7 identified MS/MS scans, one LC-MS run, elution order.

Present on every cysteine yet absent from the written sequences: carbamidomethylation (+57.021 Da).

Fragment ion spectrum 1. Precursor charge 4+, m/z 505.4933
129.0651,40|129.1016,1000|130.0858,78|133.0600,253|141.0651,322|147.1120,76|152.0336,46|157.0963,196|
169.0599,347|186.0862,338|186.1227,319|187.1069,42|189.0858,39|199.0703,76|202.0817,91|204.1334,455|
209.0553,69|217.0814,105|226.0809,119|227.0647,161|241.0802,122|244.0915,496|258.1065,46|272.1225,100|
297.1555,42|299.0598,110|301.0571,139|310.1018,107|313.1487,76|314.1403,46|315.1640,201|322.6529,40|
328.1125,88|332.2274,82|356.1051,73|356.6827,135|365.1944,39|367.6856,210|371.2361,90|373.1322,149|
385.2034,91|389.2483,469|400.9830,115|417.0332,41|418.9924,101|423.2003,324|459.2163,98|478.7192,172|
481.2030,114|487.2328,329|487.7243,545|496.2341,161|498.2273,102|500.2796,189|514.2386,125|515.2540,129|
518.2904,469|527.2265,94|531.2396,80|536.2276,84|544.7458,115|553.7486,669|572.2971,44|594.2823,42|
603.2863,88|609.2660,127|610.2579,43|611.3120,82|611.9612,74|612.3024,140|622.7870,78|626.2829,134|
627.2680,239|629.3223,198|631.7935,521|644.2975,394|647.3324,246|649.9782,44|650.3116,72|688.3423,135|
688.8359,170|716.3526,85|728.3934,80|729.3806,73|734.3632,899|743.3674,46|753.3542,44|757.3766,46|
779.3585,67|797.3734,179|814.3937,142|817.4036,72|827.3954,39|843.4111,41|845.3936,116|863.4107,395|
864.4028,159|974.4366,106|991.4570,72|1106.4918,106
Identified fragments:
129.1016 y1-H2O+
130.0858 y1-NH3+
147.1120 y1+
157.0963 int GV
169.0599 b2-NH3+
186.0862 b2+
186.1227 y2-H2O+
187.1069 y2-NH3+
189.0858 int ES-CO
199.0703 int ES-H2O
202.0817 int NS
204.1334 y2+
217.0814 int ES
244.0915 int DQ
258.1065 int QE
272.1225 int GVD
314.1403 b6-NH3++
315.1640 y6-H2O++
322.6529 b6++
332.2274 y3+
367.6856 y7++
371.2361 y4-H2O+
373.1322 int DQE
385.2034 int LGVD
389.2483 y4+
423.2003 y8-H2O++
459.2163 int SNKE
487.2328 y9-H2O++
487.7243 y9-NH3++
496.2341 y9++
498.2273 b5-NH3+
500.2796 y5-H2O+
515.2540 b5+
518.2904 y5+
544.7458 y10-H2O++
553.7486 y10++
594.2823 y11-H2O++
603.2863 y11++
611.9612 y17+++
622.7870 y12-H2O++
626.2829 b6-H2O+
627.2680 b6-NH3+
629.3223 y6-H2O+
631.7935 y12++
644.2975 b6+
647.3324 y6+
649.9782 y18+++
650.3116 y18+++ iso1
716.3526 y7-H2O+
729.3806 a7+
734.3632 y7+
757.3766 b7+
797.3734 b8-NH3+
814.3937 b8+
845.3936 y8-H2O+
863.4107 y8+
974.4366 y9-NH3+
991.4570 y9+
1106.4918 y10+
Peptide candidates:
#1 ANSNKELGVDQESEEGKGK (98%)
Modifications: none
Share of listed intensity explained: 75%
From protein: Calpain-3 (CAPN3, P20807)
Neutral mass: 2017.944 Da

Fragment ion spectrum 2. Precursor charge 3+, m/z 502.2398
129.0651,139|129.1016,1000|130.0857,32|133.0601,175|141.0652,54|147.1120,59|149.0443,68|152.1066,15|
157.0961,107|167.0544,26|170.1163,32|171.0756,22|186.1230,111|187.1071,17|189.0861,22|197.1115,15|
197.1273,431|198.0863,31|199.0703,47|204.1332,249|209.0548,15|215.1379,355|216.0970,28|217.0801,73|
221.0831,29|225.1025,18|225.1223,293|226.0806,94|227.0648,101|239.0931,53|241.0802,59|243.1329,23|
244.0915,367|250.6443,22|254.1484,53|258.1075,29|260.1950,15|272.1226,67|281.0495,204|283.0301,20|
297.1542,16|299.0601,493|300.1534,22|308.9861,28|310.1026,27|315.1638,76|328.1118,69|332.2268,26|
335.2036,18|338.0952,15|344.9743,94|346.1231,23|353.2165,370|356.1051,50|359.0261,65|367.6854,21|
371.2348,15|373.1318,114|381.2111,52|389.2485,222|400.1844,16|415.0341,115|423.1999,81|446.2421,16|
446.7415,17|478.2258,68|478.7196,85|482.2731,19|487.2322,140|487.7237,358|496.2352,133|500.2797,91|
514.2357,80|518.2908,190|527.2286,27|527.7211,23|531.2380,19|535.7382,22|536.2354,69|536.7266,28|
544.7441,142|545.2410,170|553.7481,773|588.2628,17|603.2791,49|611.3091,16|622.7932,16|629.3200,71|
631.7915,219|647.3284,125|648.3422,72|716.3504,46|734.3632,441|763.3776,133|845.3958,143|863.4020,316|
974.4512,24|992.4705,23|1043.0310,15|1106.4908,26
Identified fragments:
129.1016 y1-H2O+
130.0857 y1-NH3+
147.1120 y1+
157.0961 int GV
186.1230 y2-H2O+
187.1071 y2-NH3+
189.0861 int ES-CO
199.0703 int ES-H2O
204.1332 y2+
215.1379 a2+
216.0970 int DQ-CO
217.0801 int ES
225.1223 b2-H2O+
243.1329 b2+
244.0915 int DQ
250.6443 y5-H2O++
258.1075 int QE
272.1226 int GVD
300.1534 b3+
315.1638 y6-H2O++
328.1118 int ESE-H2O
332.2268 y3+
346.1231 int ESE
367.6854 y7++
371.2348 y4-H2O+
373.1318 int DQE
381.2111 b4-H2O+
389.2485 y4+
423.1999 y8-H2O++
487.2322 y9-H2O++
487.7237 y9-NH3++
496.2352 y9++
500.2797 y5-H2O+
518.2908 y5+
544.7441 y10-H2O++
545.2410 y10-H2O++ iso1
553.7481 y10++
603.2791 y11++
622.7932 y12-H2O++
629.3200 y6-H2O+
631.7915 y12++
647.3284 y6+
716.3504 y7-H2O+
734.3632 y7+
845.3958 y8-H2O+
863.4020 y8+
1106.4908 y10+
Peptide candidates:
#1 ELGVDQESEEGKGK (99%)
Modifications: none
Share of listed intensity explained: 65%
From protein: Calpain-3 (CAPN3, P20807)
Neutral mass: 1503.698 Da

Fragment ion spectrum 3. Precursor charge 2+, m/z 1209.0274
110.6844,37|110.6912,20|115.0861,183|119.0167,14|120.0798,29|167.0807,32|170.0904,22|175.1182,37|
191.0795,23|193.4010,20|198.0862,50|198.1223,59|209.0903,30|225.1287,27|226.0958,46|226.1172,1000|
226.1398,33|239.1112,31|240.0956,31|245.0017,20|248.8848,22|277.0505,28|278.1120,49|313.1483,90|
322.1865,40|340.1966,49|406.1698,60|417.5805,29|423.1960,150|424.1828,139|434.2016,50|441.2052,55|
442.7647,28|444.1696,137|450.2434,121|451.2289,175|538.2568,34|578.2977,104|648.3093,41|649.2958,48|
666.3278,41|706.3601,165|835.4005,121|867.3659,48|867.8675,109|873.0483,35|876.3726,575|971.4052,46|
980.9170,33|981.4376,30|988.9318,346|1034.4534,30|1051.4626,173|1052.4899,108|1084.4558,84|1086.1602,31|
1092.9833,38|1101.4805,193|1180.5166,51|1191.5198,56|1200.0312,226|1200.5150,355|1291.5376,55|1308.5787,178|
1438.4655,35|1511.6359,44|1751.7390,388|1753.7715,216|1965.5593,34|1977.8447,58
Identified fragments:
120.0798 Imm-F
175.1182 y1+
198.0862 b2-H2O+
198.1223 int PQ-CO
226.1172 int PQ
313.1483 b3+
322.1865 y2+
423.1960 b4-H2O+
424.1828 b4-NH3+
441.2052 b4+
444.1696 int PGSSD
450.2434 y3+
451.2289 int PQPQ
538.2568 b5+
578.2977 y4+
648.3093 b6-H2O+
649.2958 b6-NH3+
706.3601 y5+
835.4005 y6+
867.3659 y15-H2O++
867.8675 y15-NH3++
876.3726 y15++
988.9318 y17++
1034.4534 y8-NH3+
1051.4626 y8+
1092.9833 y19-NH3++
1101.4805 y19++
1180.5166 y9+
1200.0312 prec-H2O++
1200.5150 prec-NH3++
1291.5376 y10-NH3+
1308.5787 y10+
1751.7390 y15+
Peptide candidates:
#1 QSPQPQPGSSDQESEEQQQFR (99%)
Modifications: none
Share of listed intensity explained: 76%
From protein: Calpain-3 (CAPN3, P20807)
Neutral mass: 2416.040 Da

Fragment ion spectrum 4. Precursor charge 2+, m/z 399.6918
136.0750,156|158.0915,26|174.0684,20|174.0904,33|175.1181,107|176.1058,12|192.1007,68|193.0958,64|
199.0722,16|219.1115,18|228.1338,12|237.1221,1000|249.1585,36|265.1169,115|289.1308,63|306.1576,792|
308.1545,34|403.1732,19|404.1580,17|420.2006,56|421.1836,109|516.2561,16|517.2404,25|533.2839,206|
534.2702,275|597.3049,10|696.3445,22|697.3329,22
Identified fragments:
136.0750 Imm-Y
158.0915 y1-NH3+
175.1181 y1+
237.1221 a2+
265.1169 b2+
289.1308 y2-NH3+
306.1576 y2+
403.1732 y3-H2O+
404.1580 y3-NH3+
421.1836 y3+
516.2561 y4-H2O+
517.2404 y4-NH3+
534.2702 y4+
697.3329 y5+
Peptide candidates:
#1 TYIN(+0.98)MR (99%)
Modifications: deamidation on N4
Share of listed intensity explained: 82%
From protein: Calpain-3 (CAPN3, P20807)
Neutral mass: 797.369 Da

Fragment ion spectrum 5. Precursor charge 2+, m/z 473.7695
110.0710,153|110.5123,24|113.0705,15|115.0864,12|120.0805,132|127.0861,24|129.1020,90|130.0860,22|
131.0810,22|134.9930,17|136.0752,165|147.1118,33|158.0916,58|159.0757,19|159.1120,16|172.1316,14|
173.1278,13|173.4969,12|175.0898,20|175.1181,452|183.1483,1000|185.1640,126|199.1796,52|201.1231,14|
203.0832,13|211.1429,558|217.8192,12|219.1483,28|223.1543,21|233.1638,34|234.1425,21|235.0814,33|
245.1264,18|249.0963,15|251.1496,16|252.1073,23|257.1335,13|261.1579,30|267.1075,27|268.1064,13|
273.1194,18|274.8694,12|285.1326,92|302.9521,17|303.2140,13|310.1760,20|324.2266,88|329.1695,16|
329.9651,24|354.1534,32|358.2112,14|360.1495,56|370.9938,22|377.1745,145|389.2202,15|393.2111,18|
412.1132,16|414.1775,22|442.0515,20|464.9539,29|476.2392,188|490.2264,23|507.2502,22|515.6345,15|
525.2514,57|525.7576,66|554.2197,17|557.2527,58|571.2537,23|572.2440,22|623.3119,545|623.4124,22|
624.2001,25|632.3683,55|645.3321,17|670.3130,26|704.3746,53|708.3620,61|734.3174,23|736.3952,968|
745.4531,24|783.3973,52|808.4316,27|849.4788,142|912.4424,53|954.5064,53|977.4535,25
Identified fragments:
120.0805 Imm-F
158.0916 y1-NH3+
175.1181 y1+
183.1483 a2+
211.1429 b2+
233.1638 int IF-CO
261.1579 int IF
273.1194 y2-NH3+
324.2266 b3+
360.1495 y3-NH3+
377.1745 y3+
476.2392 y4+
623.3119 y5+
736.3952 y6+
849.4788 y7+
Peptide candidates:
#1 PIIFVSDR (99%)
Modifications: none
Share of listed intensity explained: 66%
From protein: Calpain-3 (CAPN3, P20807)
Neutral mass: 945.524 Da

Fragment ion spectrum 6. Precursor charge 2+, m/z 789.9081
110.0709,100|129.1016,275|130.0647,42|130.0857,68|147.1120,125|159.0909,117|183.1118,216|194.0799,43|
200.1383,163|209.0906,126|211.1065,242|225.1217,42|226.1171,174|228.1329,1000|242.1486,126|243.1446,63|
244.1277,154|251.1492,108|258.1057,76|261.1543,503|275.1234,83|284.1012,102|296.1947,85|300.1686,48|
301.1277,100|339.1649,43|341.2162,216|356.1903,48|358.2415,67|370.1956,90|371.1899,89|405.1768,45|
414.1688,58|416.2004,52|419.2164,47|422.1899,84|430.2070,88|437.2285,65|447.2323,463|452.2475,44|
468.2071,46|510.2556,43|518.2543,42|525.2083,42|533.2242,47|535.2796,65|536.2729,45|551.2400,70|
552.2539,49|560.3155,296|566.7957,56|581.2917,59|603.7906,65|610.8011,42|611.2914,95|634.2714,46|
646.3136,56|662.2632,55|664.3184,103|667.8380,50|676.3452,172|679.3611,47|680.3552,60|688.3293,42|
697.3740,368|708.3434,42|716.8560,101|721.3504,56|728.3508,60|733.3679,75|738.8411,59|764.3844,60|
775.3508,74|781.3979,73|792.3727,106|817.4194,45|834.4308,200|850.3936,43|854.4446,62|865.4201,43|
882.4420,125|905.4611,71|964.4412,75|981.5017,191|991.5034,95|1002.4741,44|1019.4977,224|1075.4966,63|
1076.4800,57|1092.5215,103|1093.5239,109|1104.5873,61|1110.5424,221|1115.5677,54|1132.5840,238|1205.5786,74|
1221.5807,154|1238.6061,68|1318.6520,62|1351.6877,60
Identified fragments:
110.0709 Imm-H
129.1016 y1-H2O+
130.0857 y1-NH3+
147.1120 y1+
159.0909 Imm-W
200.1383 a2+
211.1065 b2-NH3+
228.1329 b2+
242.1486 int LQ
243.1446 y2-H2O+
244.1277 y2-NH3+
251.1492 int HL
258.1057 int QE
261.1543 y2+
275.1234 int HH
300.1686 int LW
301.1277 int WN
341.2162 b3+
356.1903 int NLQ
371.1899 int LQE
405.1768 int QEF
422.1899 int FHH
430.2070 y3-NH3+
437.2285 int HLW
447.2323 y3+
452.2475 b4-NH3+
510.2556 b8++
518.2543 int LQEF
560.3155 y4+
566.7957 b9++
581.2917 b5-NH3+
610.8011 y9-H2O++
611.2914 y9-NH3++
667.8380 y10-NH3++
676.3452 y10++
697.3740 y5+
708.3434 b11-NH3++
716.8560 b11++
728.3508 b6-NH3+
733.3679 y11++
781.3979 prec-NH3++
834.4308 y6+
854.4446 a7+
865.4201 b7-NH3+
882.4420 b7+
981.5017 y7+
991.5034 a8+
1002.4741 b8-NH3+
1019.4977 b8+
1092.5215 y8-H2O+
1093.5239 y8-NH3+
1104.5873 a9+
1110.5424 y8+
1132.5840 b9+
1221.5807 y9-NH3+
1238.6061 y9+
1318.6520 b10+
1351.6877 y10+
Peptide candidates:
#1 LNLQEFHHLWNK (99%)
Modifications: none
Share of listed intensity explained: 74%
From protein: Calpain-3 (CAPN3, P20807)
Neutral mass: 1577.802 Da

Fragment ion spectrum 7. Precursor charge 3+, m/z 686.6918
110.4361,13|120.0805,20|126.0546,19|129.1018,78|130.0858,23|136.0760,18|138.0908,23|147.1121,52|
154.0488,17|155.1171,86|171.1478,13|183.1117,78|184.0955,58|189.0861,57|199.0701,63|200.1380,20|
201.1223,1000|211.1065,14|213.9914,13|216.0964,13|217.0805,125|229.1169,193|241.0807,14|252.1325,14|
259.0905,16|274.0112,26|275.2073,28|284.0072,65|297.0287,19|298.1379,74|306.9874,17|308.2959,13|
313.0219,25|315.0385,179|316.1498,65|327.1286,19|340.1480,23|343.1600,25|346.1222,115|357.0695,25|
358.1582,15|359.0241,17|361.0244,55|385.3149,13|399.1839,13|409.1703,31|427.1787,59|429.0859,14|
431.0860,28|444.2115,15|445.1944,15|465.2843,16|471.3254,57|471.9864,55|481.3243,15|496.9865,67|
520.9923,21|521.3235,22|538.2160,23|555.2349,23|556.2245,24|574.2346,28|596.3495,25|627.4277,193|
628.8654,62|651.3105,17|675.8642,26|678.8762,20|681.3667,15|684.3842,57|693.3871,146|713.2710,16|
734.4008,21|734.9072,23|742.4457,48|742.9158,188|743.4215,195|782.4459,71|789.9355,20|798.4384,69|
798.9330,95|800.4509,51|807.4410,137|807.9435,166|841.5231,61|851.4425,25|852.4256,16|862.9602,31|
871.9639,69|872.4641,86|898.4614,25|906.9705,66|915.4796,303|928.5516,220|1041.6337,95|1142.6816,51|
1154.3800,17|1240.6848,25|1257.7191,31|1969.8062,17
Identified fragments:
129.1018 y1-H2O+
130.0858 y1-NH3+
147.1121 y1+
189.0861 int SE-CO
199.0701 int SE-H2O
201.1223 a2+
211.1065 b2-H2O+
216.0964 int NT
217.0805 int SE
229.1169 b2+
241.0807 int EE-H2O
259.0905 int EE
275.2073 y2+
298.1379 b3-H2O+
316.1498 b3+
340.1480 int EEV-H2O
343.1600 int VEN
346.1222 int SEE
358.1582 int EEV
427.1787 b4-H2O+
445.1944 b4+
471.3254 y4+
481.3243 int RPVK
521.3235 y9++
556.2245 b5-H2O+
574.2346 b5+
627.4277 y5+
628.8654 y11++
684.3842 y12-H2O++
693.3871 y12++
734.4008 y13-NH3++
734.9072 y13-NH3++ iso1
742.4457 y6+
742.9158 y13++
743.4215 y13++ iso1
798.4384 y14-H2O++
798.9330 y14-NH3++
807.4410 y14++
807.9435 y14++ iso1
841.5231 y7+
862.9602 y15-H2O++
871.9639 y15++
872.4641 y15++ iso1
906.9705 y16-NH3++
915.4796 y16++
928.5516 y8+
1041.6337 y9+
1142.6816 y10+
Peptide candidates:
#1 N(+0.98)LSEEVENTISVDRPVKK (99%)
Modifications: deamidation on N1
Share of listed intensity explained: 74%
From protein: Calpain-3 (CAPN3, P20807)
Neutral mass: 2057.054 Da

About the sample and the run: The analysed material came from Homo sapiens. Digestion enzyme: trypsin. Fragmented by HCD.